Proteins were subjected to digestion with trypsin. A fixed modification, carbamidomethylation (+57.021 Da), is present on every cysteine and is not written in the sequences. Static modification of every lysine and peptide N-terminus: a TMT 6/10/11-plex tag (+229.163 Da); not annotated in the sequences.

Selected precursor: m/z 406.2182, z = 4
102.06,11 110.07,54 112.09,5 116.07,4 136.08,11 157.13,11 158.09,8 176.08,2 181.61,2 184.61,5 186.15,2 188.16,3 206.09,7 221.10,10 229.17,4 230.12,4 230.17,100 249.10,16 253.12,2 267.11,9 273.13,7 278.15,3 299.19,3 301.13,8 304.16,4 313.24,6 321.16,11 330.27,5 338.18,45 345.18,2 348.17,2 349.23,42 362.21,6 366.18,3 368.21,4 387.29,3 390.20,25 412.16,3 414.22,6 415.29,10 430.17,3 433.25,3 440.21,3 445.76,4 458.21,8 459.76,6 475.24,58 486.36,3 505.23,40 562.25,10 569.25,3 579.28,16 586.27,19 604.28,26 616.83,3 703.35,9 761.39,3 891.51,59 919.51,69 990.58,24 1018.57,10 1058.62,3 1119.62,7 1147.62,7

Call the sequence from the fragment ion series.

Since the precursor at m/z 406.2182 has charge 4+, its neutral mass is 1620.844 Da.

Reading from the C-terminal end, the y series starts at water plus a proton (19.018):
y2 338.18: +319.16 = possibly R + Y (order not shown)
y3 475.24: +137.06 = H
y4 604.28: +129.04 = E
y5 703.35: +99.07 = V
From the last y ion to the whole peptide (MH+): 918.50 = a gap that this step does not resolve

The b series goes from the N-terminus, and its starting value is a proton (1.007):
b1 390.20: +389.19 = C(+57.02) with the terminal +229.16
b2 505.23: +115.03 = D
b3 562.25: +57.02 = G
b4 919.51: +357.26 = K(+229.16)
b5 1018.57: +99.06 = V
b6 1147.62: +129.05 = E
What remains between the final b ion and the whole peptide (MH+, less water)? 456.22 = a gap that this step does not resolve

Result: CDGKVEH<gap 319.16>, incomplete where a mass is shown.

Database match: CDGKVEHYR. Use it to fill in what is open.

YR weighs 319.164, for the gap of 319.16.
Whole peptide: calculated 1620.845 Da, measured 1620.844.

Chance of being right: 0.99
Assignments: imm E (102.06); imm H (110.07); imm R-17 (112.09); imm Y (136.08); y(1)-17 (158.09); whole tag (230.17); internal-EH-18 (249.10); internal-EH (267.11); internal-HY-28 (273.13); internal-HY (301.13); y(2)-17 (321.16); y(2) (338.18); internal-VEH-18 (348.17); a(1) (362.21); internal-VEH (366.18); internal-GK-28 (387.29); b(1) (390.20); internal-EHY-18 (412.16); internal-GK (415.29); internal-EHY (430.17); y(3)-17 (458.21); y(3) (475.24); b(2) (505.23); b(3) (562.25); y(4)-18 (586.27); y(4) (604.28); y(8)^2 (616.83); y(5) (703.35); a(4) (891.51); b(4) (919.51); a(5) (990.58); b(5) (1018.57); a(6) (1119.62); b(6) (1147.62)